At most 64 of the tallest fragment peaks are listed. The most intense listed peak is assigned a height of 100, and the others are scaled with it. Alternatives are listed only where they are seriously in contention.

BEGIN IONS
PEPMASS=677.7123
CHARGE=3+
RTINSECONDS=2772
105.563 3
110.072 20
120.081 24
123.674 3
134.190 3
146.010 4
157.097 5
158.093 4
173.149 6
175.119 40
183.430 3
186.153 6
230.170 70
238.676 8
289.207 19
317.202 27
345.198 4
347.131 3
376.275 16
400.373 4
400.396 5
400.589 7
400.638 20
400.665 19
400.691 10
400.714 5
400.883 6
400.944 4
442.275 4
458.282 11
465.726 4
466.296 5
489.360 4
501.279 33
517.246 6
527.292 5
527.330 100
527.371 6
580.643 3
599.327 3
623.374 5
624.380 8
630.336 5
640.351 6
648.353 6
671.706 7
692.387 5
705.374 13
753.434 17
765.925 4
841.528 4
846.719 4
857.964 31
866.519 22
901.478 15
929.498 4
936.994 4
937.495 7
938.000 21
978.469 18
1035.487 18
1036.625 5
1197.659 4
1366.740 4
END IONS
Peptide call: [+229.1629]-SPSFGTGDGLLLRPQTR
Assignment confidence: 99%
Modified residues: a TMT 6/10/11-plex tag on the N-terminus
Monoisotopic mass: 2030.1112 Da
Mass error: +1.9 ppm
Explained intensity: 63%
Bond coverage: 9 of 16
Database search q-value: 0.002
Observed mass: 2030.115 Da
Peak identities: y9^2+ = 527.330; cleaved tag = 230.170; y1 = 175.119; b3 = 501.279; y16^2+ = 857.964; b1 = 317.202; imm(F) = 120.081; y7-NH3 = 866.519; a1 = 289.207; b9 = 1035.487; b8 = 978.469; y6-NH3 = 753.434; b5 = 705.374; parent-H2O^3+ = 671.706; y5-NH3 = 640.351; b4 = 648.353; y9-NH3 = 1036.625; y13^2+ = 692.387; b4-H2O = 630.336; y13-NH3 = 1366.740; y7^2+ = 442.275; y1-NH3 = 158.093; b13^2+ = 765.925

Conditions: organism=Rattus norvegicus. Protein cleavage by trypsin. Acquisition: HCD on Q Exactive.